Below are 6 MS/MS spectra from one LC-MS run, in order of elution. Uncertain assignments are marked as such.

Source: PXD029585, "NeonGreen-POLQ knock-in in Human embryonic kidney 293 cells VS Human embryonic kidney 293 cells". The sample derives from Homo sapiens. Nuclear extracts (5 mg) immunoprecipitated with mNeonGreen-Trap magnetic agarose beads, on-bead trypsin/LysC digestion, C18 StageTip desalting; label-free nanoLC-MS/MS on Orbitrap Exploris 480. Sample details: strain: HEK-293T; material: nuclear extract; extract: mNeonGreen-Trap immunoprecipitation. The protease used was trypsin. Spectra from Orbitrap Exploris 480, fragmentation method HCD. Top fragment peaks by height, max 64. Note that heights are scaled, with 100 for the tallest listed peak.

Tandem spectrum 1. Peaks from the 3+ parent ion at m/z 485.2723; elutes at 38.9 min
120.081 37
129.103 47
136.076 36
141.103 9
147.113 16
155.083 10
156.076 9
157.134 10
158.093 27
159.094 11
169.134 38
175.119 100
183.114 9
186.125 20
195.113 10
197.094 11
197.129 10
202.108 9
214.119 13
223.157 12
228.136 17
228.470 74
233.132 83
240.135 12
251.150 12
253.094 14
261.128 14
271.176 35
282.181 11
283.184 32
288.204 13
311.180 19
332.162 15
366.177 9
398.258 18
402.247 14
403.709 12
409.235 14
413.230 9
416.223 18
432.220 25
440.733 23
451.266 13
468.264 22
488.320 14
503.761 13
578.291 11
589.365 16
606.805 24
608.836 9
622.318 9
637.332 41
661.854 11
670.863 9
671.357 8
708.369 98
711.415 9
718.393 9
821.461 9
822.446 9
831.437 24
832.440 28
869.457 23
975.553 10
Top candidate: IDHLEKETSLLR (strong)
Precursor mass error: +1.0 ppm
Measured neutral mass: 1452.795 Da
Residues the ladder does not order: E5-E7, S9-L10
Peak annotations:
ion	m/z
y1	175.119
y2	288.204
y4	488.320
y5	589.365
y8	975.553
y10+++	409.235
y11++	670.863
b3	366.177
b4++	240.135
y1-NH3	158.093
y2-NH3	271.176
y11-H2O++	661.854
b6-H2O	718.393

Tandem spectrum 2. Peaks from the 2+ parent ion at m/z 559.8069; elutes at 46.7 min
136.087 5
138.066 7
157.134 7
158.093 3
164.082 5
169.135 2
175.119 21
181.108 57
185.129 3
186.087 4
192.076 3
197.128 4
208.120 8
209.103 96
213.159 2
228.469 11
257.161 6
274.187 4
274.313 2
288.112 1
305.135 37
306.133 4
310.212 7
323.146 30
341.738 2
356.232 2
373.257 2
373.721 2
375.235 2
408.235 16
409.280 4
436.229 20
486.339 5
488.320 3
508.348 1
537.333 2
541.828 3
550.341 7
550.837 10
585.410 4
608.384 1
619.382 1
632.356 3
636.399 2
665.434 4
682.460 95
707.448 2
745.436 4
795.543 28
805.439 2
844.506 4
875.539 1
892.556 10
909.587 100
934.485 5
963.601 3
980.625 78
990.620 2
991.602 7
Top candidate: AIETTDIISR (weak)
Measured neutral mass: 1117.599 Da
Peak annotations:
ion	m/z
y1	175.119
y3	375.235
y4	488.320
y7	805.439
y8	934.485
b2	185.129
y1-NH3	158.093
a2	157.134

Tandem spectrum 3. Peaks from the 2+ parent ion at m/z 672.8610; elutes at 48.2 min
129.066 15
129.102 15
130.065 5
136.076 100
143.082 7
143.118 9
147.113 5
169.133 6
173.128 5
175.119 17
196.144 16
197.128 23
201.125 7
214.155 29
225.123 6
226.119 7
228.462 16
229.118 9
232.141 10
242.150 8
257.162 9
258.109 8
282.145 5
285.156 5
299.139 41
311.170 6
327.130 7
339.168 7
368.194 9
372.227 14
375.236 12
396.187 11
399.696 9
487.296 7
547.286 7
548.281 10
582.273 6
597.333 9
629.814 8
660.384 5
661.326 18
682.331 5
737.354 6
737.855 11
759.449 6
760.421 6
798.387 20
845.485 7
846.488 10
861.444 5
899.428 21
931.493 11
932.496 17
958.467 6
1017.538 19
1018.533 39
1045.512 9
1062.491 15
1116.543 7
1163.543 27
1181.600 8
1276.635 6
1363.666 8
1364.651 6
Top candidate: QELITYPQPQK (weak)
Measured neutral mass: 1343.707 Da
Peak annotations:
ion	m/z
y1	147.113
y3	372.227
y5	597.333
y7	861.444
b2	258.109
y1-H2O	129.102
y2-H2O	257.162
b10-NH3	1181.600
immonium Y	136.076
Another precursor seems to contribute: QIGGGIQSITYTHNGDISR/3 at m/z 673.01, with y1 175.119, b2 242.150, y3 375.236, y5 547.286, y6 661.326, y7 798.387, y8 899.428, y9 1062.491, y10 1163.543, y11 1276.635, y12 1363.666

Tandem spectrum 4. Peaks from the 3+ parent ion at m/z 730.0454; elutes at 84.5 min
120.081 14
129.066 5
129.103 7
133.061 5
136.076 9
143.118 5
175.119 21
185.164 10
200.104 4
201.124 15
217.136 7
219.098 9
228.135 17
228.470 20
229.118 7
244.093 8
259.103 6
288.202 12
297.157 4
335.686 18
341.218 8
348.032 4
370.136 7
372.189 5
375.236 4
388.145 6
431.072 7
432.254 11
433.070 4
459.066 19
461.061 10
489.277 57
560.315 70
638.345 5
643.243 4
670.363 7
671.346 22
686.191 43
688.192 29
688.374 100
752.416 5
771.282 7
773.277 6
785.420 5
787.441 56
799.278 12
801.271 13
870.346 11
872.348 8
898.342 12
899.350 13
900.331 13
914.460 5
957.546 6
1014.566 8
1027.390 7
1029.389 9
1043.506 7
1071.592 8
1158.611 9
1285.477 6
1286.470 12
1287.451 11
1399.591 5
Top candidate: not identified
Measured neutral mass: 2187.114 Da

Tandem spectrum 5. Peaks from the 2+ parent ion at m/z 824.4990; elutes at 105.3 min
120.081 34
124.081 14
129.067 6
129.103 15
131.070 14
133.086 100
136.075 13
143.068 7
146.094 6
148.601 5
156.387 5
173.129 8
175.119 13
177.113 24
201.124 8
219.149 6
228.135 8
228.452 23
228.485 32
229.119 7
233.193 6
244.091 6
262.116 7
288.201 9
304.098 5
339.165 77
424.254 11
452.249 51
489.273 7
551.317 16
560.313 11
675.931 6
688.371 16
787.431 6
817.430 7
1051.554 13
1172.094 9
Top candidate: unassigned
Measured neutral mass: 1646.983 Da

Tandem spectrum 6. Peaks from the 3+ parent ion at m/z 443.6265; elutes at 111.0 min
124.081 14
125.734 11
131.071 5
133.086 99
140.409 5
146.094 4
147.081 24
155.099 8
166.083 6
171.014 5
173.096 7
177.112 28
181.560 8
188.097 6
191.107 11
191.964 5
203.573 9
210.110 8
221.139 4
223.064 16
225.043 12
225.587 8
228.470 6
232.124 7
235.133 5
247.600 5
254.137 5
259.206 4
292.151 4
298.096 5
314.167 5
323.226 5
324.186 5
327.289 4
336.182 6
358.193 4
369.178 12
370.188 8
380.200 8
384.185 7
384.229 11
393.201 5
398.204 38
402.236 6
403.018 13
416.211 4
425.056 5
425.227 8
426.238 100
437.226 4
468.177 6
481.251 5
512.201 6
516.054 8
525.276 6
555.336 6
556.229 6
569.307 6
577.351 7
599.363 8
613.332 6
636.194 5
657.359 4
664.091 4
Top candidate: no confident match
Measured neutral mass: 1327.858 Da